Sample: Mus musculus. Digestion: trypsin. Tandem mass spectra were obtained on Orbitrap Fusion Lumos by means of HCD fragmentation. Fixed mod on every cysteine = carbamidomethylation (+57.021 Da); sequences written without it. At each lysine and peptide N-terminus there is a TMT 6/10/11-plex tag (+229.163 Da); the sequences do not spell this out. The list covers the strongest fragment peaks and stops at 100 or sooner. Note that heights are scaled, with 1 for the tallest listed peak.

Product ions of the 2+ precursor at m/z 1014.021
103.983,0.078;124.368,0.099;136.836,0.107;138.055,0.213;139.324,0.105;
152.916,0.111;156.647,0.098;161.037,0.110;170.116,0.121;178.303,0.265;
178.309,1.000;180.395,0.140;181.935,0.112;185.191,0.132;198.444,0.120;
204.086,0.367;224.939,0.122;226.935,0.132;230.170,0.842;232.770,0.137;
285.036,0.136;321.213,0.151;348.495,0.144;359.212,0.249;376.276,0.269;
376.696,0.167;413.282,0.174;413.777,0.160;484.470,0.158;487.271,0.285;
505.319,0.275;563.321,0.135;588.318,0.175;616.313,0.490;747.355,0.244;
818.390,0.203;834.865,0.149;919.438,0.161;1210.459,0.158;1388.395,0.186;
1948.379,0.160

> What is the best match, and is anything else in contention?
EQEMATAASSSSLEK
Confidence: secure, 99%
Other possibilities: none

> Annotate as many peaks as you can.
{"376.276": "y1", "505.319": "y2", "359.212": "b1", "487.271": "b2", "616.313": "b3", "747.355": "b4", "818.390": "b5", "919.438": "b6", "588.318": "a3", "230.170": "tag ion"}

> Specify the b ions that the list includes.
b1, b2, b3, b4, b5 and b6.

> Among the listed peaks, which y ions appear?
y1 and y2.

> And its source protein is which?
Actin, cytoplasmic 2 (Actg1, P63260), residues 224 to 238; the same sequence is also encoded elsewhere (other genes: 1).